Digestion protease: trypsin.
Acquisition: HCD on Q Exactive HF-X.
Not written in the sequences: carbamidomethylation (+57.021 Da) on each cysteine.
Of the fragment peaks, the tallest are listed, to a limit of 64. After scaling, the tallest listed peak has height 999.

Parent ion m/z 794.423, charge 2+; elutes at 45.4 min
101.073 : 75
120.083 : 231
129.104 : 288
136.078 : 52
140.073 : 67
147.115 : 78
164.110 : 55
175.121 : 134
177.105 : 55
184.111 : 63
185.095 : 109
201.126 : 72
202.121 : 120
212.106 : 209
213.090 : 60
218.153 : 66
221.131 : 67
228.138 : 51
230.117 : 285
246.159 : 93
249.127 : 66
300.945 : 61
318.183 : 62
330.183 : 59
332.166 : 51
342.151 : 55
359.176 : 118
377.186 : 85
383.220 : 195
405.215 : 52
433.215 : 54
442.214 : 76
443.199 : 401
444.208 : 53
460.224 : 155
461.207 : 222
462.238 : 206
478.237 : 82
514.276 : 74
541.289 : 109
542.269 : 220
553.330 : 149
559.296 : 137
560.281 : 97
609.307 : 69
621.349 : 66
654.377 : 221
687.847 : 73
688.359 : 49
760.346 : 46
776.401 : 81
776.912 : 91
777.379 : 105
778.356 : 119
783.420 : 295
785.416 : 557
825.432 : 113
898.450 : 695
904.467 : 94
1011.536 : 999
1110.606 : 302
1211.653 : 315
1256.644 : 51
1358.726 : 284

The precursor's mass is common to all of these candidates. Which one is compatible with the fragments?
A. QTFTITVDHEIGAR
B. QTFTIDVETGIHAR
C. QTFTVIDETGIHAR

Answer: C

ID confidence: secure, 99%
Peak annotations:
175.121,y1
246.159,y2
383.220,y3
553.330,y5
654.377,y6
783.420,y7
898.450,y8
1011.536,y9
1110.606,y10
1211.653,y11
1358.726,y12
230.117,b2
377.186,b3
478.237,b4
212.106,b2-H2O
213.090,b2-NH3
359.176,b3-H2O
460.224,b4-H2O
461.207,b4-NH3
559.296,b5-H2O
560.281,b5-NH3
101.073,a1
202.121,a2
785.416,parent-H2O++
201.126,int(TV)
221.131,int(TF-CO)
249.127,int(TF)
120.083,Imm-F